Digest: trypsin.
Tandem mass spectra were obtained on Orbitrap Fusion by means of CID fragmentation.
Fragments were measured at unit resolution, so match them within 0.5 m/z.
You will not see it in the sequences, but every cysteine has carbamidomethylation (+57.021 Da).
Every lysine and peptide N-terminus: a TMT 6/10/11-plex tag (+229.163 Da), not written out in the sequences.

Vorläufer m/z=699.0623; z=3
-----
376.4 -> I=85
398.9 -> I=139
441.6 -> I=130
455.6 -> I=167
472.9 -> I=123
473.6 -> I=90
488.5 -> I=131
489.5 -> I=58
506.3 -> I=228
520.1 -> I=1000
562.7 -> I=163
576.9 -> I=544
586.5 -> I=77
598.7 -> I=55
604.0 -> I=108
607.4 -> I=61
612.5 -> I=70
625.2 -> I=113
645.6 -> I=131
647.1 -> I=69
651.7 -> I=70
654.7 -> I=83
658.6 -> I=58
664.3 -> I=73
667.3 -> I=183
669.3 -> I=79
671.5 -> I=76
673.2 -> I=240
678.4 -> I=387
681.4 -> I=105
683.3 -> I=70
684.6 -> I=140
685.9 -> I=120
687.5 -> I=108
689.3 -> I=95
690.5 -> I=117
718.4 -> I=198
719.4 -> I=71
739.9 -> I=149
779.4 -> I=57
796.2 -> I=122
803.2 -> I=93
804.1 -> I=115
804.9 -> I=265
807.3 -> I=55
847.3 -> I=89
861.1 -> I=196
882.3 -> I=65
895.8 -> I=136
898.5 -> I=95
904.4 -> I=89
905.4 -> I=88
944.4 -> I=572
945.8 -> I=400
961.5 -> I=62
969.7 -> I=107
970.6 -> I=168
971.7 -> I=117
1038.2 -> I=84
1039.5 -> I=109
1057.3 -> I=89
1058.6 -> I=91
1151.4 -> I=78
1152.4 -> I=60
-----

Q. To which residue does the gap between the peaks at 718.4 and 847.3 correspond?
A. The gap equals 128.9 and corresponds to glutamate (E), which has a residue mass of 129.0.

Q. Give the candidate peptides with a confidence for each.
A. RQQPGIELPETELSLR (99%)

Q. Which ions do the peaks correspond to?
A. {"488.5": "y(4)", "718.4": "y(6)", "847.3": "y(7)", "944.4": "y(8)", "472.9": "y(8)(2+)", "678.4": "y(12)(2+)", "398.9": "b(5)(2+)", "455.6": "b(6)(2+)", "520.1": "b(7)(2+)", "689.3": "b(10)(2+)", "739.9": "b(11)(2+)", "804.9": "b(12)(2+)", "861.1": "b(13)(2+)", "904.4": "b(14)(2+)", "779.4": "b(5)-NH3", "625.2": "b(3)-NH3 or b(9)(2+)", "489.5": "y(4) iso1", "719.4": "y(6) iso1"}

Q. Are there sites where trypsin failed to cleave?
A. 1 altogether: after R1.

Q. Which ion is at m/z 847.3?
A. Peak m/z 847.3 -> y(7): the last 7 residues (ETELSLR), charge 1+.